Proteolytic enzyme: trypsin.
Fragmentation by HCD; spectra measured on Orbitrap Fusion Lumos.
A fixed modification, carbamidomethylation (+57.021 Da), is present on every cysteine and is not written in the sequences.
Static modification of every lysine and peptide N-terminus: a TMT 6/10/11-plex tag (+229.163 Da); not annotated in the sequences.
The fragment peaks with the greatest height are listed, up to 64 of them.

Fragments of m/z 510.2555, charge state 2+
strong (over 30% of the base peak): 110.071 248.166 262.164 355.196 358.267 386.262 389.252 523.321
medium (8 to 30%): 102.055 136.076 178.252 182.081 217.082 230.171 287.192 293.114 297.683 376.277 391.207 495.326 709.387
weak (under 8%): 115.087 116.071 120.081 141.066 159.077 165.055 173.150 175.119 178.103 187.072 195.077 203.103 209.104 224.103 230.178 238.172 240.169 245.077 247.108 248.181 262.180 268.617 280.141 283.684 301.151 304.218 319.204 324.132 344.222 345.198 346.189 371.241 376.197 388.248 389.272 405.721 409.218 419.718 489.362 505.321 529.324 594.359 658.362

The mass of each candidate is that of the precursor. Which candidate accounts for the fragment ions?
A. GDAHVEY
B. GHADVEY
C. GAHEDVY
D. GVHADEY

Pick D, GVHADEY.

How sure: very likely
Peak annotations: 182.08 = y1; 287.19 = b1; 386.26 = b2; 523.32 = b3; 594.36 = b4; 297.68 = b4++; 709.39 = b5; 355.20 = b5++; 419.72 = b6++; 293.11 = y2-H2O; 346.19 = b5-H2O++; 358.27 = a2; 495.33 = a3; 159.08 = internal AD-CO; 187.07 = internal AD; 209.10 = internal HA; 217.08 = internal DE-CO; 245.08 = internal DE; 324.13 = internal HAD; 102.06 = Imm-E; 110.07 = Imm-H; 136.08 = Imm-Y; 230.17 = whole tag